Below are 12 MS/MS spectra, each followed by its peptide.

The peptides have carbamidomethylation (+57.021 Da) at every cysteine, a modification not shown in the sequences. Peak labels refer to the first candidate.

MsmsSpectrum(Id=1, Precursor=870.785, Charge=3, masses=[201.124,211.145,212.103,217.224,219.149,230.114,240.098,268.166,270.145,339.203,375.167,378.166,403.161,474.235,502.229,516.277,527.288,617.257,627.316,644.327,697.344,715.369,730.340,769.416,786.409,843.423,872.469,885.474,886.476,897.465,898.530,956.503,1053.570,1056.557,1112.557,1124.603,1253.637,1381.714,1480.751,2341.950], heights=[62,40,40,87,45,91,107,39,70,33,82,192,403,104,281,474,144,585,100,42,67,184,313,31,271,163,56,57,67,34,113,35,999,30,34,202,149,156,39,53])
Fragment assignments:
y12	1053.570
b5	617.257
y6	516.277
b3	403.161
b6	730.340
b4	502.229
y9	786.409
y13	1124.603
YVD internal	378.166
y8	715.369
b7	843.423
y16	1381.714
y14	1253.637
y12^2+	527.288
b2	240.098
a4	474.235
a3	375.167
IS internal	201.124
y10	885.474
y7	644.327
a2	212.103
PAV internal	268.166
y11	956.503
b10-18	1112.557
APAV internal	339.203
Likeliest peptide: (pyro)-QQYVDLISSLVGAEAPAVAAQPTGGGK
Certainty: high
Formula: C115H184N30O39 | Matched intensity: 85% | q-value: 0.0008 | From protein: Enoyl-CoA delta isomerase 2 (eci2, A0A8M1N0S4) | Organism: Danio rerio

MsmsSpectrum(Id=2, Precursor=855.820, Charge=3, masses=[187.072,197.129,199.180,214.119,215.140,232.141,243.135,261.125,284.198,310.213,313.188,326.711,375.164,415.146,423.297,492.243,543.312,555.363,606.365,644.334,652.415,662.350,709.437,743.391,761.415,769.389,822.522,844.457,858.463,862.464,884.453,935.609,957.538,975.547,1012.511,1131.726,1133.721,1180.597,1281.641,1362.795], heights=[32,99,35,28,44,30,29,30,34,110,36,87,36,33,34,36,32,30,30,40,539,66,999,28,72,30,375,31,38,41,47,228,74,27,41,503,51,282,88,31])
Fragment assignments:
y7	709.437
y6	652.415
y11	1131.726
y8	822.522
y9	935.609
PVL internal	310.213
PV internal	197.129
y6^2+	326.711
b10-18	957.538
b8	761.415
b7	662.350
TI internal	215.140
b9	862.464
b7-18	644.334
b5	492.243
b4-18	375.164
LLG internal	284.198
PVLL internal	423.297
b9-18	844.457
y13	1362.795
y5	555.363
y2	232.141
b10	975.547
Likeliest peptide: FSSAVGLVTIVECAPVLLGPPLLGR
Certainty: high
Formula: C118H197N29O32S | Matched intensity: 80% | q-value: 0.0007 | From protein: Monocarboxylate transporter 1b isoform X1 (slc16a1b, A0AC58G6H7) | Organism: Danio rerio

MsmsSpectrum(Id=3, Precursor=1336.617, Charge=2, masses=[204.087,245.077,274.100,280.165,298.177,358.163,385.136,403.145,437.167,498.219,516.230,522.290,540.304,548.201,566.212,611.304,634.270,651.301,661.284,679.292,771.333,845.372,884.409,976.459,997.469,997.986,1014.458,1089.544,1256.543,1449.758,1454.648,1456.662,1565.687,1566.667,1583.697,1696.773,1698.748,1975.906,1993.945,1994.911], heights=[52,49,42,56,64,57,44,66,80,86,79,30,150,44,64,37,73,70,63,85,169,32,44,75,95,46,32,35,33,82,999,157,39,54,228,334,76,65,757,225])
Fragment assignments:
y12	1454.648
y17	1993.945
y14	1696.773
y13	1583.697
y6	771.333
PSLLE internal	540.304
y17^2+	997.469
b6	679.292
b4	437.167
b9	976.459
a6	651.301
SADE internal	403.145
b5	566.212
LPS internal	298.177
b6-18	661.284
DEL internal	358.163
LPS-18 internal	280.165
y13-17	1566.667
DE internal	245.077
b5-18	548.201
y7	884.409
y13-18	1565.687
y5	611.304
b10	1089.544
y10	1256.543
b8-18	845.372
Likeliest peptide: YSADELPSLLEPTNEEICAEYTK
Certainty: fairly high
Formula: C116H178N26O44S | Matched intensity: 78% | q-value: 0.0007 | From protein: Vitamin D-binding protein (gc, A0A0R4ITN2) | Organism: Danio rerio

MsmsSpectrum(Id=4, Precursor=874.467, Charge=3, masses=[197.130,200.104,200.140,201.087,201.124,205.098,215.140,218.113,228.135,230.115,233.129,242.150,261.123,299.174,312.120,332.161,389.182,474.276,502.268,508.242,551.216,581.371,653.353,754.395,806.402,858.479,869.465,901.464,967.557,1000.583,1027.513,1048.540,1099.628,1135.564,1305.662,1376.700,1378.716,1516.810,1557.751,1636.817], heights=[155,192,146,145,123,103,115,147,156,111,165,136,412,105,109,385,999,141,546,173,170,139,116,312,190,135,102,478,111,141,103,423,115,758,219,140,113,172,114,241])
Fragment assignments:
PYAG internal	389.182
y9	1135.564
PYAGL internal	502.268
y7	901.464
y8	1048.540
PYA internal	332.161
y6	754.395
y14	1636.817
y11	1305.662
y12	1376.700
AGL internal	242.150
y5	653.353
b10-18	967.557
b2	205.098
Likeliest peptide: GFTPTILGVVPYAGLSFFTYETLK
Certainty: fairly high
Formula: C128H189N25O34 | Matched intensity: 56% | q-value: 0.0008 | From protein: Mitochondrial coenzyme A transporter SLC25A42 (slc25a42, Q0P483) | Organism: Danio rerio

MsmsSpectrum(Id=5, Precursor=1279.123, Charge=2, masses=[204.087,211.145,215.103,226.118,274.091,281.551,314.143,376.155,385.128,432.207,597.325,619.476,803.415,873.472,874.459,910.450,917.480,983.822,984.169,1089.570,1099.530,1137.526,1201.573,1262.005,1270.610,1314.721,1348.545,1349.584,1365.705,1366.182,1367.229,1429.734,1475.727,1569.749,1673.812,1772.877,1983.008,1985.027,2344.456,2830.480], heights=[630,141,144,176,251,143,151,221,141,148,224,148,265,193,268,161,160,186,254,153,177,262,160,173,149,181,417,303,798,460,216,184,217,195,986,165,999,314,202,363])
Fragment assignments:
y17	1983.008
y14	1673.812
y5	597.325
y7	873.472
y12	1429.734
y11	1314.721
y15	1772.877
precursor-17^2+	1270.610
b2	215.103
Likeliest peptide: VDEACPLVDEDLQSLYLSSYIK
Certainty: fairly high
Formula: C113H177N25O40S | Matched intensity: 29% | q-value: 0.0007 | From protein: Interferon-induced protein 44-like isoform X1 (si:ch211-197g15.9, A0AC58IFA1) | Organism: Danio rerio

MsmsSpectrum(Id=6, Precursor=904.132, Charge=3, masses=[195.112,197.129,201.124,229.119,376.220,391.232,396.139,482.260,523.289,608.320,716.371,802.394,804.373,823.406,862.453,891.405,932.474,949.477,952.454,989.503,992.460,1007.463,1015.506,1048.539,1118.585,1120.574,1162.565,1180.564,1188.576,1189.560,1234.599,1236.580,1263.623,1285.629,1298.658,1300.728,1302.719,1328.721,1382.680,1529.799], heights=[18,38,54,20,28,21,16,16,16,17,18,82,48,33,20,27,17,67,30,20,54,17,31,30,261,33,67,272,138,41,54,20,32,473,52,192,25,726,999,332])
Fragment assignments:
y14	1382.680
b12	1328.721
y13	1285.629
b10	1118.585
a12	1300.728
y12	1188.576
VT internal	201.124
y10	992.460
y8	804.373
PV internal	197.129
y4	376.220
y9	891.405
PPPV internal	391.232
ID internal	229.119
PP internal	195.112
b11^2+	608.320
PPVTS internal	482.260
Likeliest peptide: SVYTRPSVIDPLPPPVTSPESDAASK
Certainty: fairly high
Formula: C120H192N30O41 | Matched intensity: 70% | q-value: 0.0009 | From protein: non-specific serine/threonine protein kinase (pak2b, Q4V9B9) | Organism: Danio rerio

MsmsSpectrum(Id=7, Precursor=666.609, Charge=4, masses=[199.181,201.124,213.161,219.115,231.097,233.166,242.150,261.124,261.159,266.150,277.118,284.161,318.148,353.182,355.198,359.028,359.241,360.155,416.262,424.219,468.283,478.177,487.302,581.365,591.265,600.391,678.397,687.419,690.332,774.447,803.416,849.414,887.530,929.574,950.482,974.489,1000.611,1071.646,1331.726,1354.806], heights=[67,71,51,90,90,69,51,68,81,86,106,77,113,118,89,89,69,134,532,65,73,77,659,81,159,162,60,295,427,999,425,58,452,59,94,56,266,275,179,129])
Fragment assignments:
y8	774.447
y5	487.302
y4	416.262
y9	887.530
b6	690.332
b7	803.416
y7	687.419
y11	1071.646
y10	1000.611
y6	600.391
b5	591.265
y14	1354.806
b3	318.148
FE internal	277.118
b8	950.482
a2	219.115
ET internal	231.097
PSVA internal	355.198
PSV-18 internal	266.150
LF internal	261.159
PSVALI internal	581.365
PSV internal	284.161
b4	478.177
PSVAL internal	468.283
IS internal	201.124
LF-28 internal	233.166
y3	359.241
IV internal	213.161
LAG internal	242.150
Likeliest peptide: M(ox)VACIVLFETEPSVALISSLAGALR
Certainty: high
Formula: C118H199N29O36S2 | Matched intensity: 87% | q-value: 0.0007 | From protein: Vitellogenin 6 precursor (vtg6, A0A8M1NG90) | Organism: Danio rerio

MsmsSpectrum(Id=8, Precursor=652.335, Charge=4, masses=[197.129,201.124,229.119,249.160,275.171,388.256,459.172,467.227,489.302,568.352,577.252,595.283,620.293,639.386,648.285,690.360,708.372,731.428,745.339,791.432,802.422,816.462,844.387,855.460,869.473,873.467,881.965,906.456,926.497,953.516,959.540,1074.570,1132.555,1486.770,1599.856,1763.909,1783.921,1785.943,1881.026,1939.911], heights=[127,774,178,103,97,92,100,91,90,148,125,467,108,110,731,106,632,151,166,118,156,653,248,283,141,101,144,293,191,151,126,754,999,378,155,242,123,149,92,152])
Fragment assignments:
b7	648.285
y7	816.462
y12	1486.770
b8	745.339
y13	1599.856
y8	953.516
y14^2+	881.965
b6	577.252
y13-18^2+	791.432
a7	620.293
y2	275.171
y3	388.256
Likeliest peptide: HHSGTGAPVYLYELQHPPSFLQK
Certainty: fairly high
Formula: C121H176N32O33 | Matched intensity: 29% | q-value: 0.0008 | From protein: Uncharacterized protein ces2b (ces2b, A0A8M9PZ17) | Organism: Danio rerio

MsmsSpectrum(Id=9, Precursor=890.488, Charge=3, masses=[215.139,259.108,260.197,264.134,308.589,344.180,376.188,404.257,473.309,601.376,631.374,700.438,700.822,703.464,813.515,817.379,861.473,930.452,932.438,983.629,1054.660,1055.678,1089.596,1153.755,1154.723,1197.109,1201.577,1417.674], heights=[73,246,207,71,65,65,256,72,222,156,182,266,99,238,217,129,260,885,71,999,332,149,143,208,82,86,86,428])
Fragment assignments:
y9	983.629
b9	930.452
b14	1417.674
y10	1054.660
y6	700.438
y4	473.309
y7	813.515
y2	260.197
y5	601.376
b14-17^2+	700.822
b24-17^2+	1197.109
Likeliest peptide: RDGVCAASLPTTMGVVAGLLVQNVLK
Certainty: fairly high
Formula: C115H201N33O35S2 | Matched intensity: 62% | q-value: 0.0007 | From protein: Ubiquitin-like modifier-activating enzyme 5 (uba5, X1WER2) | Organism: Danio rerio

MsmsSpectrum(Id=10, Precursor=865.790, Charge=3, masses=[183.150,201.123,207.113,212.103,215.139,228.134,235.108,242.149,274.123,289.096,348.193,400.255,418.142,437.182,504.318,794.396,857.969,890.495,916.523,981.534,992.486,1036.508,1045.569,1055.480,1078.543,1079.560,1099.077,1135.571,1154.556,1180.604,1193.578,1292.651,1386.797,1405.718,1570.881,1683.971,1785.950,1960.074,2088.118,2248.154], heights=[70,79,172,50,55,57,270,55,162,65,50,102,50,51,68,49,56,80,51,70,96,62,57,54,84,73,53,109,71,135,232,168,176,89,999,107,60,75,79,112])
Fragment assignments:
y15	1570.881
b2	235.108
y13	1386.797
a2	207.113
IC internal	274.123
y21	2248.154
y16	1683.971
LASK internal	400.255
y8	890.495
y20	2088.118
y18	1960.074
CGA internal	289.096
YIC internal	437.182
b3	348.193
Likeliest peptide: AYICGAEFLPSPLASKPEYALAVK
Certainty: fairly high
Formula: C121H187N27O34S | Matched intensity: 55% | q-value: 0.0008

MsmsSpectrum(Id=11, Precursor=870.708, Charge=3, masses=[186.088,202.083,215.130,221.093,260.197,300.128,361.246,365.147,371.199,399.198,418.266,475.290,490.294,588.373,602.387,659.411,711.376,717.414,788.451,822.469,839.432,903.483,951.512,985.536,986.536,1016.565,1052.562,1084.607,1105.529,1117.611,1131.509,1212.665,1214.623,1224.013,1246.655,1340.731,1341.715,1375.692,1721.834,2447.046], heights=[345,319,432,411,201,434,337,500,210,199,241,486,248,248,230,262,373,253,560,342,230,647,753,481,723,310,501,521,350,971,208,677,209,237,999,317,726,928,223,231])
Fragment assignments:
y9	951.512
y8	788.451
y10	1052.562
b2	221.093
y3	361.246
y7	717.414
y4	418.266
y22	2447.046
y6	602.387
y2	260.197
Likeliest peptide: YGEDDSFNHGCEFTYADLAGTIK
Certainty: fairly high
Formula: C114H160N28O41S | Matched intensity: 22% | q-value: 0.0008 | From protein: Apolipoprotein B-100 (apoba, A0A8N7T7N7) | Organism: Danio rerio

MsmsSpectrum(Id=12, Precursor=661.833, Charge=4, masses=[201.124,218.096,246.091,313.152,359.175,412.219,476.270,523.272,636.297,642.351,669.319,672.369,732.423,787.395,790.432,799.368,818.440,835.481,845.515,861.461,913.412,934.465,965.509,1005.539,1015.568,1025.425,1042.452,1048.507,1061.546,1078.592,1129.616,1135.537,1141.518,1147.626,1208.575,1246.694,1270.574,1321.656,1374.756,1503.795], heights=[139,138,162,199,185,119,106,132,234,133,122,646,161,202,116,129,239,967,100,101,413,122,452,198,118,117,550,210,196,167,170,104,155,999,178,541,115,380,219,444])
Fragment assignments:
b10	1147.626
b7	835.481
y8	1042.452
b11	1246.694
b13	1503.795
y7	913.412
y5	636.297
b12	1374.756
PTN internal	313.152
b10-18	1129.616
y9	1141.518
TV internal	201.124
y6	799.368
PTNVQE internal	669.319
VPTN internal	412.219
b9-18	1015.568
y8-17	1025.425
y10	1270.574
y4	476.270
Likeliest peptide: LREVHTVPTNVQEVENYCSELK
Certainty: fairly high
Formula: C113H182N32O39S | Matched intensity: 58% | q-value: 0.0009 | From protein: Plectin isoform X1 (plecb, A0A8M9PDC8) | Organism: Danio rerio

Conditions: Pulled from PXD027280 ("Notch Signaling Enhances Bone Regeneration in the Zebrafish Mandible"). Sampled organism(s): Danio rerio. The study asks how Notch signaling affects bone regeneration after mandibular injury in zebrafish, using pharmacological Notch inhibition and conditional transgenic Notch stimulation. Proteomics of the regenerating mandible tissue was used to examine how Notch shapes the metabolic landscape of the callus. Homogenized mandible tissue protein (200 µg) digested by FASP with LysC and trypsin, C18 desalted; nanoUPLC 180 min reversed-phase gradient on Q Exactive HF, positive ESI, Top15 data-dependent HCD. Proteins were digested with trypsin. Measured on Q Exactive HF. Processing: isotope clusters collapsed and converted to charge 1; other peaks left as measured.